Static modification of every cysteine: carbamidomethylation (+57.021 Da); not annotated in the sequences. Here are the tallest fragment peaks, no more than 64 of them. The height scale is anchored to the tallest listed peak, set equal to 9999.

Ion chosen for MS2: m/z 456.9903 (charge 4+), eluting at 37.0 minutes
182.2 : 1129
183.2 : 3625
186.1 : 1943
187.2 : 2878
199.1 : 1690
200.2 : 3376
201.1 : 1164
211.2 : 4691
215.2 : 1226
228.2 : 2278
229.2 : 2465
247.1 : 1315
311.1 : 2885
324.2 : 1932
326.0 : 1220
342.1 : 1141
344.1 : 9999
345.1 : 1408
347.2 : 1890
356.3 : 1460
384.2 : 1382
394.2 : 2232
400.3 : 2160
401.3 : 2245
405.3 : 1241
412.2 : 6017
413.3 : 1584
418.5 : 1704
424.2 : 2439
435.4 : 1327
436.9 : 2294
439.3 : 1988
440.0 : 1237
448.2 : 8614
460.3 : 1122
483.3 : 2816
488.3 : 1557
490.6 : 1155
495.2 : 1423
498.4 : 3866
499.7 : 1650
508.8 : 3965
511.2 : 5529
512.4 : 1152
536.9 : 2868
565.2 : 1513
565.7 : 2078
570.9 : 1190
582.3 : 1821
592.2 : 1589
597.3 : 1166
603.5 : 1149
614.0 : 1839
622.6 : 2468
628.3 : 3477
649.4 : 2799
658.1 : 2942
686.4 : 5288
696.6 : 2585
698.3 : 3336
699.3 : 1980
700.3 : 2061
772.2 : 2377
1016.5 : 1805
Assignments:
347.2: y3
460.3: y4
436.9: y7^2
1016.5: y9
508.8: y9^2
622.6: y11^2
658.1: y12^2
228.2: b2
412.2: b4
511.2: b5
582.3: b6
696.6: b7
405.3: b8^2
211.2: b2-17
394.2: b4-18
200.2: a2
413.3: b4 M+1
512.4: b5 M+1
Match: RAPSVANIGSHCDLSLK (very high)
PTMs: only the fixed ones | Monoisotopic mass: 1823.9312 Da | Mass error: +0.5 ppm | Intensity explained: 31% | Backbone bonds with an ion: 9 of 16 | Protein match: Filamin-A (Flna, Q8BTM8) | Species: Mus musculus | Observed mass: 1823.932 Da

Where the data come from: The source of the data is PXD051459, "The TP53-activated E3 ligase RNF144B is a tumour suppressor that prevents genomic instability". This one is from Mus musculus. Proteins were subjected to digestion with trypsin. Acquired on Orbitrap Eclipse with HCD. Fragment m/z values are accurate only to about 0.5.